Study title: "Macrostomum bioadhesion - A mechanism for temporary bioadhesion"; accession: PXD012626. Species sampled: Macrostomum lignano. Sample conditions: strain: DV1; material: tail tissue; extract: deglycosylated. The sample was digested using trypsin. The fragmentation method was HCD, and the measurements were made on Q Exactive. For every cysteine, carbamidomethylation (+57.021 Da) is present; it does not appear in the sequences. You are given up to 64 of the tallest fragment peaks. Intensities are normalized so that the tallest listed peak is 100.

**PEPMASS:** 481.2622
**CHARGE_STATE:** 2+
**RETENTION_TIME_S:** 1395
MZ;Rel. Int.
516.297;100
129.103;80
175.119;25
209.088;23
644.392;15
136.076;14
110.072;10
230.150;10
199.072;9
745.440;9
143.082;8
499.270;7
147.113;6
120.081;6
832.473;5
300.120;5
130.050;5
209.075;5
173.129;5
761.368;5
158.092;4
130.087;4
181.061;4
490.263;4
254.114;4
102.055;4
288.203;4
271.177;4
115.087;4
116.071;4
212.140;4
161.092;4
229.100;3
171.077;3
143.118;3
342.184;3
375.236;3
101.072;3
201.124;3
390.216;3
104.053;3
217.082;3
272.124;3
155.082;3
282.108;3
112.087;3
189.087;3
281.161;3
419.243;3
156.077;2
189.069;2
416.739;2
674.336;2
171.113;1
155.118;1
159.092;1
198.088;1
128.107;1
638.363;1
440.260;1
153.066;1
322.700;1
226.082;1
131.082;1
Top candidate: [Acetyl]-SSTKPMLR, very high, 99%
Modified residues: acetylation on the N-terminus | Molecular formula: C40H72N12O13S | Monoisotopic mass: 960.5063 Da | Precursor mass error: +3.7 ppm | Share of listed intensity explained: 50% | Bond coverage: 7 of 7 | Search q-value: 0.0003 | Residues whose order the peaks leave open: none
Peak assignments: y4 = 516.30, y1 = 175.12, y5 = 644.39, int. TK = 230.15, b2-18 = 199.07, y6 = 745.44, y4-17 = 499.27, y7 = 832.47, b3-18 = 300.12, b1 = 130.05, y1-17 = 158.09, a1 = 102.06, y2 = 288.20, y2-17 = 271.18, int. TK-18 = 212.14, int. PM = 229.10, int. PML = 342.18, immonium M = 104.05, b2 = 217.08, immonium R-17 = 112.09, a2 = 189.09, y3 = 419.24, y7^2 = 416.74, y5^2 = 322.70